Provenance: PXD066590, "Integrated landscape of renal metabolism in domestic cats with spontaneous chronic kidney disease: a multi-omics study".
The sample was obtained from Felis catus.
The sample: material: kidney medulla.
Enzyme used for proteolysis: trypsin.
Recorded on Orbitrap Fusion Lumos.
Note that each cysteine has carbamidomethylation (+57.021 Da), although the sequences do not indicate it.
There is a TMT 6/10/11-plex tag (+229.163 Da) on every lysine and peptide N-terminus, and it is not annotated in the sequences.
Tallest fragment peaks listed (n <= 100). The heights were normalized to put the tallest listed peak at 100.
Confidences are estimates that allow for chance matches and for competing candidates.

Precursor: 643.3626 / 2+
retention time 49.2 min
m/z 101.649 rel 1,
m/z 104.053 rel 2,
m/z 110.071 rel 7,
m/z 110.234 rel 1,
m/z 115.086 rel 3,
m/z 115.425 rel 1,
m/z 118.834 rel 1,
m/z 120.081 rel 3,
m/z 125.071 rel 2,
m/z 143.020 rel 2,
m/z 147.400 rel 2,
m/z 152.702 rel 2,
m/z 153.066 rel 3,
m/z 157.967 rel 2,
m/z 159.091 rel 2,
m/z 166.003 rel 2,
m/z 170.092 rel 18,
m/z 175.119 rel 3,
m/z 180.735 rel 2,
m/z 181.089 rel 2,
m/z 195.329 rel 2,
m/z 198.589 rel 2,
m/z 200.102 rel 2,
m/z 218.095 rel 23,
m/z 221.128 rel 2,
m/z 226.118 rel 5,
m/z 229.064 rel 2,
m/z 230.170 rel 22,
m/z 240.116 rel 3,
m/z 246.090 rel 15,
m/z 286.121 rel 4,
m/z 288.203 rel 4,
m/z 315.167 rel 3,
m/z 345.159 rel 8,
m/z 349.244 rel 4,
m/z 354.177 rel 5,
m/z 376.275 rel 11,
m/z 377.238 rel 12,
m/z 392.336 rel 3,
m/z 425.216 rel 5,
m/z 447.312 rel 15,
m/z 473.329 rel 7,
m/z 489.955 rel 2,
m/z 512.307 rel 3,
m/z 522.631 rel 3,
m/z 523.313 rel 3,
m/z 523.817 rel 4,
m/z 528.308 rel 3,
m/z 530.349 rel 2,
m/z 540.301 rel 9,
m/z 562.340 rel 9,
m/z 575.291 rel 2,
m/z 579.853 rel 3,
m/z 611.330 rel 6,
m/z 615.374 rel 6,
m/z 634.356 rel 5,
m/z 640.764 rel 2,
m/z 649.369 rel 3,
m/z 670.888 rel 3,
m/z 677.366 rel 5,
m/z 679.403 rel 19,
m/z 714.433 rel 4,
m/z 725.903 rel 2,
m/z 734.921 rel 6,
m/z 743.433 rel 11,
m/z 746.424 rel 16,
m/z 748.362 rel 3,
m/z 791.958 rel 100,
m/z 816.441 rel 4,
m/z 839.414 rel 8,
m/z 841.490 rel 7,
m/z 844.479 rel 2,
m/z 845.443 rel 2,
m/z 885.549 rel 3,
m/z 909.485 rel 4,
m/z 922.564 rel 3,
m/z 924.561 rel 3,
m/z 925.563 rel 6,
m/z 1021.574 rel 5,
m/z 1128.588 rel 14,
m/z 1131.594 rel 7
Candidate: FYPSDAK
Est. probability: 0.99
Elemental formula: C55[13C]8H94N10[15N]2O16
Theoretical neutral mass: 1284.7120 Da
Organism: Felis catus
Measured neutral mass: 1284.711 Da
Peak assignments: 120.08 immonium F | 230.17 whole tag | 349.24 a1 | 376.28 y1 | 377.24 b1 | 447.31 y2 | 512.31 a2 | 540.30 b2 | 562.34 y3 | 634.36 precursor-H2O(2+) | 649.37 y4 | 746.42 y5 | 839.41 b5 | 909.49 y6